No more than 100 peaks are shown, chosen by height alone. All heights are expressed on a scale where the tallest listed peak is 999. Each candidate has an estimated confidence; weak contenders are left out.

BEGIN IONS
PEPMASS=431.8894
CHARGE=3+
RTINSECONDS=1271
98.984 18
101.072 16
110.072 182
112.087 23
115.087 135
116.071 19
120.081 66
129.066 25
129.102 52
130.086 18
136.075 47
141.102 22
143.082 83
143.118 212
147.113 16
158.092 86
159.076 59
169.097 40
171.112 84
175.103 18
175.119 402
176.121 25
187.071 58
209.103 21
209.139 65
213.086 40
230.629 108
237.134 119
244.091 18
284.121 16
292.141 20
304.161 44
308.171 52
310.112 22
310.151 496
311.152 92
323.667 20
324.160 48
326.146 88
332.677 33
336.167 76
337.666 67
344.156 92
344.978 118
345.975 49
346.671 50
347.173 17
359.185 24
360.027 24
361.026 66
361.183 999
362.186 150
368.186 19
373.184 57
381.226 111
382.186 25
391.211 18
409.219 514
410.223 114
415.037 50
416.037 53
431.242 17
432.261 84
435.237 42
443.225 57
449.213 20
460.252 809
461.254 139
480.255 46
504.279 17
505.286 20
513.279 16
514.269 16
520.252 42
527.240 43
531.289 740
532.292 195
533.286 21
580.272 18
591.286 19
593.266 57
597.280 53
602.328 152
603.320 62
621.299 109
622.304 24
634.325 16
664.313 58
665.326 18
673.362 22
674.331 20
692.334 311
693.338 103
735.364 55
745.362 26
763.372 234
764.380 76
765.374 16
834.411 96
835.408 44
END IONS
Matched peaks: 175.119 (y1), 304.161 (y2), 361.183 (y3), 460.252 (y4), 230.629 (y4^2), 531.289 (y5), 602.328 (y6), 673.362 (y7), 443.225 (y9^2), 310.151 (b3), 409.219 (b4), 621.299 (b6), 692.334 (b7), 346.671 (b7^2), 763.372 (b8), 382.186 (b8^2), 834.411 (b9), 158.092 (y1-NH3), 344.156 (y3-NH3), 513.279 (y5-H2O), 292.141 (b3-H2O), 391.211 (b4-H2O), 674.331 (b7-H2O), 337.666 (b7-H2O^2), 745.362 (b8-H2O), 373.184 (b8-H2O^2), 381.226 (a4), 115.087 (int. AA-CO), 143.082 (int. AA), 143.118 (int. AV-CO), 159.076 (int. DA-CO), 171.112 (int. AV), 187.071 (int. DA), 209.103 (int. AH), 209.139 (int. HV-CO), 213.086 (int. PD), 237.134 (int. HV), 284.121 (int. PDA), 308.171 (int. AHV), 449.213 (int. HVPD), 110.072 (imm H), 112.087 (imm R-NH3), 176.121 (y1 13C), 311.152 (b3 13C), 347.173 (b7^2 13C), 362.186 (y3 13C), 410.223 (b4 13C), 461.254 (y4 13C), 532.292 (y5 13C), 622.304 (b6 13C), 693.338 (b7 13C), 764.380 (b8 13C), 835.408 (b9 13C)
Call: TAHVPDAAAVGER
Chance of being right: 99%
Next best: -
Calculated monoisotopic mass: 1292.6473 Da
Precursor mass error: -0.7 ppm
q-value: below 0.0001

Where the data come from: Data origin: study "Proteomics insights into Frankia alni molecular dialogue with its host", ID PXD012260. Species: Frankia alni ACN14a. Recorded for this sample: strain: ACN14a. Proteolytic enzyme: trypsin. Data acquired on Q Exactive.